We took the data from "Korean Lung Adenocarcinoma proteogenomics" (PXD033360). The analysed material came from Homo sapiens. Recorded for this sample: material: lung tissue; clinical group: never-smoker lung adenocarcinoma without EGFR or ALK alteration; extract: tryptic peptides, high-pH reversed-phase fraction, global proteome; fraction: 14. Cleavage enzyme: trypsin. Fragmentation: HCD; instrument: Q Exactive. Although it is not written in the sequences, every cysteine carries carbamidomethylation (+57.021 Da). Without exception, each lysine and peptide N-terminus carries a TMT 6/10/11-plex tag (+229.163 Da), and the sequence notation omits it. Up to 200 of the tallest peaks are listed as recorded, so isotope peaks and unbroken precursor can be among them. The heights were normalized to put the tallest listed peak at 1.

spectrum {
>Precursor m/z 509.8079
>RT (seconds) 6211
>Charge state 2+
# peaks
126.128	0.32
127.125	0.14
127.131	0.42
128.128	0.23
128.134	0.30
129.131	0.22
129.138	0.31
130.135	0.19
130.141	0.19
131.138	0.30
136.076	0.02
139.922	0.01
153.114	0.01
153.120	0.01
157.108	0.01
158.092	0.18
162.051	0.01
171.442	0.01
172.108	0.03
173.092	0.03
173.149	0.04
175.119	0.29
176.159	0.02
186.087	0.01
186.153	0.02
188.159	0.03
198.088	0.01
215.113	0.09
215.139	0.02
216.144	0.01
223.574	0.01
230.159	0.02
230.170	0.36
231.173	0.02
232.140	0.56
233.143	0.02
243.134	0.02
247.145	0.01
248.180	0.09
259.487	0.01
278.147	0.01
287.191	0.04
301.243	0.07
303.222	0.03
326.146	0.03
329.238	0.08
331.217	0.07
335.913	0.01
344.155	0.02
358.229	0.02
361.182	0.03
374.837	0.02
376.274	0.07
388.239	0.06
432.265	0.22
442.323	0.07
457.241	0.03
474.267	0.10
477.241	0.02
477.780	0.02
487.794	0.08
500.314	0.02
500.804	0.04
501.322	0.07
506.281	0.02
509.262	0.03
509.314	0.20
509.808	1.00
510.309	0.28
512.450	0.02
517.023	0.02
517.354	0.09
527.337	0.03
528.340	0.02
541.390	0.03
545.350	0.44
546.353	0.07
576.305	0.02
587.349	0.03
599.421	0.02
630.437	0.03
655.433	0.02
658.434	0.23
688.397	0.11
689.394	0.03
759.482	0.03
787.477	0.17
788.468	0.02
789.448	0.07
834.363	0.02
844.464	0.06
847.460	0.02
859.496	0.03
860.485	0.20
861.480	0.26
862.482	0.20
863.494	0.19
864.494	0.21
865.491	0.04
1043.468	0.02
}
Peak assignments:
175.119 y1
232.140 y2
361.182 y3
474.267 y4
587.349 y5
688.397 y6
331.217 b1
432.265 b2
545.350 b3
658.434 b4
787.477 b5
157.108 y1-H2O
158.092 y1-NH3
215.113 y2-NH3
344.155 y3-NH3
457.241 y4-NH3
527.337 b3-H2O
303.222 a1
517.354 a3
630.437 a4
759.482 a5
500.804 p-H2O²⁺
509.808 p²⁺
215.139 internal TI
243.134 internal IE
230.170 whole tag
126.128 reporter
127.125 reporter
127.131 reporter
128.128 reporter
128.134 reporter
129.131 reporter
129.138 reporter
130.135 reporter
130.141 reporter
131.138 reporter
231.173 whole tag 13C
233.143 y2 13C
510.309 p²⁺ 13C
528.340 b3-H2O 13C
546.353 b3 13C
689.394 y6 13C
First choice: TTIIEGR
Confidence: 0.99
Modifications: only the fixed ones | Elemental formula: C41[13C]4H80N11[15N]O14 | Error: -0.9 ppm | Share of listed intensity explained: 72% | Cleavages seen: 6 of 6 | Organism: Homo sapiens | Observed mass: 1017.601 Da